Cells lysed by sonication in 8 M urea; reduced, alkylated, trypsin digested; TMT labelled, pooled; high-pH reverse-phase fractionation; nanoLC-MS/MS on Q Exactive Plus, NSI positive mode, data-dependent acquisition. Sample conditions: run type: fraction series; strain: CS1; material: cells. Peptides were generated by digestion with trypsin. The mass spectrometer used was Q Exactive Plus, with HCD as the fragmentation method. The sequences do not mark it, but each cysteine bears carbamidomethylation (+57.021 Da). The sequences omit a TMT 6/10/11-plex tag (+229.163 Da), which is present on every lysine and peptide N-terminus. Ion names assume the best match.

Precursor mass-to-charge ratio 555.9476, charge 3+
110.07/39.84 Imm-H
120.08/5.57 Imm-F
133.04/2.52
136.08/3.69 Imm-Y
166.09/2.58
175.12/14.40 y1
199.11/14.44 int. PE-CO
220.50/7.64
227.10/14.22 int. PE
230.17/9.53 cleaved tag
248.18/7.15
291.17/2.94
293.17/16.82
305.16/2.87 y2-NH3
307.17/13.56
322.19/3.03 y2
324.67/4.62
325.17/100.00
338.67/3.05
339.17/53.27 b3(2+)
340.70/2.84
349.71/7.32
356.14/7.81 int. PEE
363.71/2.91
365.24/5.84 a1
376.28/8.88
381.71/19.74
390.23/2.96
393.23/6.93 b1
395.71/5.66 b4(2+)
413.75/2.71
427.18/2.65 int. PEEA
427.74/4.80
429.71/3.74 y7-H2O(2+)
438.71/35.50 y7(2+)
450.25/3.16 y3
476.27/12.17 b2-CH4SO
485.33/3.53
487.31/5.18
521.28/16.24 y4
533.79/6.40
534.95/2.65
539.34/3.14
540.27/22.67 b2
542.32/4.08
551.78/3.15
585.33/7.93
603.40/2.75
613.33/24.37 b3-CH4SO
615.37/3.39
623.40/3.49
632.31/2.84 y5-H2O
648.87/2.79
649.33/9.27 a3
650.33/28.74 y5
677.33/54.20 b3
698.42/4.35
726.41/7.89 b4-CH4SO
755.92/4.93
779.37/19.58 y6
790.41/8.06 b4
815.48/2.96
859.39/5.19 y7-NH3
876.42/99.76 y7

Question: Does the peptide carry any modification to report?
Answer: Yes, list oxidation on M2.

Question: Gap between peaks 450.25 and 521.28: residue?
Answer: The gap equals 71.03 and corresponds to alanine (A), which has a residue mass of 71.04.

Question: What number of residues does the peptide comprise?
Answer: Residue count: 11.

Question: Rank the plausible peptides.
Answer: YM(+15.99)HLPEEAQFR, confident, 99%

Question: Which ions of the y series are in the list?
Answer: y1, y2, y3, y4, y5, y6 and y7.

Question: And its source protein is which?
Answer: Cupin domain-containing protein (E8L03_16745, A0ABX6NII9), residues 3 to 13; number of other genes with the same peptide: 1.

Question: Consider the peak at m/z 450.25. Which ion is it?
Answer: The identity of the m/z 450.25 peak is y3: the last 3 residues (QFR), charge 1+.